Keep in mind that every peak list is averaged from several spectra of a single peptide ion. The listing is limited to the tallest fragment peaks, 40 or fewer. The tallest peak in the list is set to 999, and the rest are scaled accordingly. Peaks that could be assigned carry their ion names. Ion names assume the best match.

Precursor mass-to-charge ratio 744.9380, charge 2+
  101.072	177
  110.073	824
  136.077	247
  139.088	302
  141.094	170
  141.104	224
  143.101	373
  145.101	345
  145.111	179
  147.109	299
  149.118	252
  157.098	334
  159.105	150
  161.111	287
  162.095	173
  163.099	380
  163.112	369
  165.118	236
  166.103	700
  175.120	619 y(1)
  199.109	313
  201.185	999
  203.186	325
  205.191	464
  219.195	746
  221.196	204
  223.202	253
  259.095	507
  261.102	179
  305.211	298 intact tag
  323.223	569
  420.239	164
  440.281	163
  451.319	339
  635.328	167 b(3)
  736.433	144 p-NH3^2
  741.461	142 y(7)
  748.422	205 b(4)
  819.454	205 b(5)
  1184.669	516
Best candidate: (itraq8)-SENIAPLLTAR
Confidence in the match: 90%
Modifications: an iTRAQ 8-plex tag on the N-terminus | Intensity explained: 13% | Cleavages seen: 4 of 10 | Protein's organism: Escherichia coli

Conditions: The sample was sourced from Escherichia coli. Note that fragmentation was by HCD.